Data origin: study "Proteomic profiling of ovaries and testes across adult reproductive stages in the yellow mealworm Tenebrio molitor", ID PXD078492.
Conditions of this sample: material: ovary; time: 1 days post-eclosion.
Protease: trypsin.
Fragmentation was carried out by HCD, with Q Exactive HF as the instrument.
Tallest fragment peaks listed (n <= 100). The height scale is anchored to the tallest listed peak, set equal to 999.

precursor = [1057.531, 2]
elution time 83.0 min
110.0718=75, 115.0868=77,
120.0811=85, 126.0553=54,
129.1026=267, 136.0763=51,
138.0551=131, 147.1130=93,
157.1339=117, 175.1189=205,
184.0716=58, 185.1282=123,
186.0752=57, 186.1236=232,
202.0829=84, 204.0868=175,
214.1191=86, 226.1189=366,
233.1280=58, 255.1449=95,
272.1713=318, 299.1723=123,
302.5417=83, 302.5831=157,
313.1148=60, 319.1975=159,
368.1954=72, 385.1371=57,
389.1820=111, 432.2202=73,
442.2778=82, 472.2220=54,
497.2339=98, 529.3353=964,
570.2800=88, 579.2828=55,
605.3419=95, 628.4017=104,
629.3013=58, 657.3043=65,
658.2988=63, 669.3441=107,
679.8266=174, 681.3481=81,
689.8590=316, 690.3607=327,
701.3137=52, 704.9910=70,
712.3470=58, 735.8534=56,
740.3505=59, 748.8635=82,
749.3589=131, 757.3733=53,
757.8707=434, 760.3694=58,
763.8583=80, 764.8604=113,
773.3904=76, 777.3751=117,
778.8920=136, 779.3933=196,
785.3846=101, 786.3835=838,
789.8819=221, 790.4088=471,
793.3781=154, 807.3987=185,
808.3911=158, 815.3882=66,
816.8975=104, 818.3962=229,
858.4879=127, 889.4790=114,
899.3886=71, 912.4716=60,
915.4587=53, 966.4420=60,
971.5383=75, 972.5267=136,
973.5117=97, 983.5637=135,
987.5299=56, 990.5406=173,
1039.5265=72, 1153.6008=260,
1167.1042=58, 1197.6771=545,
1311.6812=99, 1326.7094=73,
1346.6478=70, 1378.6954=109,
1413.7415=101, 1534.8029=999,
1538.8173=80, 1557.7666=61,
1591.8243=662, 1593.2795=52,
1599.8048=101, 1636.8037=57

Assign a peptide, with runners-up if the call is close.
AINSEGESEPLETEVPITAK
ID confidence: high, 99%
Lower-ranked matches: none found

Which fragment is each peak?
147.11  y1 +K
319.20  y3 +TA
529.34  y5 +PI
628.40  y6 +V
858.49  y8 +TE
987.53  y9 +E
1197.68  y11 +PL
1326.71  y12 +E
1413.74  y13 +S
1599.80  y15 +GE
185.13  b2 +AI
299.17  b3 +N
701.31  b7
129.10  y1-H2O
368.20  b4-H2O
497.23  b5-H2O
899.39  b9-H2O
157.13  a2

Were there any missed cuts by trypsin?
No missed cleavages.